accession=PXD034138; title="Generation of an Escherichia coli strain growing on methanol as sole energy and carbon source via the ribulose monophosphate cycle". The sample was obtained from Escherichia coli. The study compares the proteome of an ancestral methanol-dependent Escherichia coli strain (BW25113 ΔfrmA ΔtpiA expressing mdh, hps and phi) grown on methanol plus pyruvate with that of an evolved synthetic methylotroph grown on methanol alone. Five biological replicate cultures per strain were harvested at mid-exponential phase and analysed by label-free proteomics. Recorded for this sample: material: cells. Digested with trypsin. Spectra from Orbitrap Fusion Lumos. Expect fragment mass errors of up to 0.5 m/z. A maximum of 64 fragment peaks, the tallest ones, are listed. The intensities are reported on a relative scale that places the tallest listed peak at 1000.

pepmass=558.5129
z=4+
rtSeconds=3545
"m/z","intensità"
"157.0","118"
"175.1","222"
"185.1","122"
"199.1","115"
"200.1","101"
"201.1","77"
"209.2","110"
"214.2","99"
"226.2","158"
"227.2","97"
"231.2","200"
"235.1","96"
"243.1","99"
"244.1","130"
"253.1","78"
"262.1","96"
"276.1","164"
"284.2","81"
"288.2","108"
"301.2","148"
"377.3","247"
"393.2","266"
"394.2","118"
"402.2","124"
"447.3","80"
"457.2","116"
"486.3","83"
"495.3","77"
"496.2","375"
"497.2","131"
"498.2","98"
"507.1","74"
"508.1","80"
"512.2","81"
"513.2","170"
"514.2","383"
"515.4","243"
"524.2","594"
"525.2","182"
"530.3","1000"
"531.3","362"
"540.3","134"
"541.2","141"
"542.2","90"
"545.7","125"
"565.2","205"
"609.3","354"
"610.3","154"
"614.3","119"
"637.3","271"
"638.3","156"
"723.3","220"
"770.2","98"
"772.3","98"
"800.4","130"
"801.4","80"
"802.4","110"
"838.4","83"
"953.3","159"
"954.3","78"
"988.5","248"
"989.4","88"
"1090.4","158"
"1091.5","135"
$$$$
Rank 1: RYGFIYVNKHDDGTGDMSR
Probability: 99%
Runners-up: none close
PTMs: none | Formula: C96H143N29O31S | Theoretical neutral mass: 2230.0225 Da | Intensity explained: 39% | Cleavages seen: 13 of 18 | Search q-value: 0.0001 | Protein: 6-phospho-beta-glucosidase BglA (bglA, Q46829) | Residues: 441-459
Peak labels: 175.1: y1, 262.1: y2, 393.2: y3, 508.1: y4, 565.2: y5, 723.3: y7, 838.4: y8, 953.3: y9, 1090.4: y10, 545.7: y10²⁺, 377.3: b3, 524.2: b4, 637.3: b5, 800.4: b6, 244.1: y2-H2O, 496.2: a4, 609.3: a5 or y11²⁺, 525.2: b4 iso1, 801.4: b6 iso1, 954.3: y9 iso1, 1091.5: y10 iso1